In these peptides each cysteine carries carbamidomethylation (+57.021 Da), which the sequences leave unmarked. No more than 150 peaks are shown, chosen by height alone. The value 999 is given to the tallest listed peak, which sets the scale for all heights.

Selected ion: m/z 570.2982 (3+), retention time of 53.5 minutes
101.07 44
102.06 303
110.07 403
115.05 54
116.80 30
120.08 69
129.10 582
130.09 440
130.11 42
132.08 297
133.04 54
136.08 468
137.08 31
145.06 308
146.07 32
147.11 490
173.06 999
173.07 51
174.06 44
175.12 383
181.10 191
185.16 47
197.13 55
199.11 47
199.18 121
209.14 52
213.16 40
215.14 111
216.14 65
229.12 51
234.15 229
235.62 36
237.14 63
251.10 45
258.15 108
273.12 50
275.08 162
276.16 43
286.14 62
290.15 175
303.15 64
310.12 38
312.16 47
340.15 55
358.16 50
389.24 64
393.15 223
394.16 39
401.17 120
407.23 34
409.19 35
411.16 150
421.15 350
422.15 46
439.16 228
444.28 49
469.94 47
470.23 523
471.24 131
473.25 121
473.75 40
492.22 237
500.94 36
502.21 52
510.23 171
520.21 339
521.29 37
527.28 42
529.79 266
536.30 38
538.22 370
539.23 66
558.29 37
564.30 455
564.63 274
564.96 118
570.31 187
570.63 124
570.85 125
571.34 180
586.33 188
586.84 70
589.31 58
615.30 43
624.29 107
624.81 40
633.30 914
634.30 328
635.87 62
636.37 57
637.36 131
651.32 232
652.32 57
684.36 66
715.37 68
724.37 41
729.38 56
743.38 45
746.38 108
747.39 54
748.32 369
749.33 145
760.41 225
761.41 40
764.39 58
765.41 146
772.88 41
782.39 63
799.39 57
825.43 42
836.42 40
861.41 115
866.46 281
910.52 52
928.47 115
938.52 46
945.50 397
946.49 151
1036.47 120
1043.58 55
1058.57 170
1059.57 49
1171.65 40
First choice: EGDHVIIGQCRPLSK (prob. 99%)
Formula: C72H121N23O23S | Monoisotopic mass: 1707.8726 Da | Intensity explained: 57% | Neutral mass: 1707.873 Da
Peak annotations:
147.11 → y1
234.15 → y2
444.28 → y4
760.41 → y6
945.50 → y8
473.25 → y8²⁺
1058.57 → y9
529.79 → y9²⁺
1171.65 → y10
586.33 → y10²⁺
635.87 → y11²⁺
469.94 → y12³⁺
439.16 → b4
538.22 → b5
651.32 → b6
764.39 → b7
633.30 → b11²⁺
129.10 → y1-H2O
130.09 → y1-NH3
216.14 → y2-H2O
743.38 → y6-NH3
928.47 → y8-NH3
521.29 → y9-NH3²⁺
421.15 → b4-H2O
520.21 → b5-H2O
746.38 → b7-H2O
624.29 → b11-H2O²⁺
729.38 → b13-H2O²⁺
772.88 → b14-H2O²⁺
102.06 → a1
411.16 → a4
564.30 → p-H2O³⁺
145.06 → internal GD-CO
173.06 → internal GD
185.16 → internal VI-CO
209.14 → internal HV-CO
213.16 → internal VI
237.14 → internal HV
409.19 → internal GDHV
527.28 → internal CRPL
101.07 → imm. Q
110.07 → imm. H
133.04 → imm. C(cam)
130.11 → y1-H2O 13C
174.06 → internal GD 13C
422.15 → b4-H2O 13C
473.75 → y8²⁺ 13C
539.23 → b5 13C
564.63 → p-H2O³⁺ 13C
564.96 → p-H2O³⁺ 13C2
586.84 → y10²⁺ 13C
636.37 → y11²⁺ 13C
761.41 → y6 13C
946.49 → y8 13C

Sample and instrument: Peptides were generated by digestion with trypsin. MS used: Q Exactive.